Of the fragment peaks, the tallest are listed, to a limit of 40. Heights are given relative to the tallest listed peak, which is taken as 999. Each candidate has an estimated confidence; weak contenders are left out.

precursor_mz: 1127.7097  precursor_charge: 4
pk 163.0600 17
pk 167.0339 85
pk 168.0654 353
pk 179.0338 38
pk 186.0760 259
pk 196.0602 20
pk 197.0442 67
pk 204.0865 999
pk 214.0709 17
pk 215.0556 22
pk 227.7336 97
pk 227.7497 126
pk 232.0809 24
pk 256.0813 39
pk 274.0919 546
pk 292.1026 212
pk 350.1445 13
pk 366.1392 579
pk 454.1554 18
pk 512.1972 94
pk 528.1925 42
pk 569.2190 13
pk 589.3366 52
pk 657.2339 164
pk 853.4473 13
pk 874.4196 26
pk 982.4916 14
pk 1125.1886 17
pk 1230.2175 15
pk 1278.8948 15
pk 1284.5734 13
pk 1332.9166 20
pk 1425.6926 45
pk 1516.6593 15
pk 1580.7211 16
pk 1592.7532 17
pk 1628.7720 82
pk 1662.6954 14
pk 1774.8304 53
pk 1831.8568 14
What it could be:
1. N[+3081.0947]ESLETYPLTMK picked at isotope +1 (0.90)
PTMs: an N-glycan of composition HexNAc6Hex7Fuc1NeuAc2 on N1 | Molecular formula: C180H292N22O107S | Calculated mass: 4505.7805 Da | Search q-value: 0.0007 | Order taken from the database: N1-L4, T6-Y7, P8-K12
Peaks accounted for:
pk 163.0600 17 (unknown)
pk 167.0339 85 (unknown)
pk 168.0654 353 (ox HexNAc-2H2O)
pk 179.0338 38 (unknown)
pk 186.0760 259 (ox HexNAc-H2O)
pk 196.0602 20 (unknown)
pk 197.0442 67 (unknown)
pk 204.0865 999 (ox HexNAc)
pk 214.0709 17 (unknown)
pk 215.0556 22 (unknown)
pk 227.7336 97 (unknown)
pk 227.7497 126 (unknown)
pk 232.0809 24 (unknown)
pk 256.0813 39 (unknown)
pk 274.0919 546 (ox NeuAc-H2O)
pk 292.1026 212 (ox NeuAc)
pk 350.1445 13 (unknown)
pk 366.1392 579 (ox HexHexNAc)
pk 454.1554 18 (unknown)
pk 512.1972 94 (ox HexHexNAcFuc)
pk 528.1925 42 (ox Hex2HexNAc)
pk 569.2190 13 (unknown)
pk 589.3366 52 (y5)
pk 657.2339 164 (ox HexHexNAcNeuAc)
pk 853.4473 13 (y7)
pk 874.4196 26 (unknown)
pk 982.4916 14 (y8)
pk 1125.1886 17 (unknown)
pk 1230.2175 15 (unknown)
pk 1278.8948 15 (unknown)
pk 1284.5734 13 (unknown)
pk 1332.9166 20 (unknown)
pk 1425.6926 45 (Y0)
pk 1516.6593 15 (unknown)
pk 1580.7211 16 (unknown)
pk 1592.7532 17 (unknown)
pk 1628.7720 82 (Y1)
pk 1662.6954 14 (unknown)
pk 1774.8304 53 (Y1+Fuc)
pk 1831.8568 14 (Y2)

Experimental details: Proteins were cut into peptides with trypsin. Dissociation method: HCD.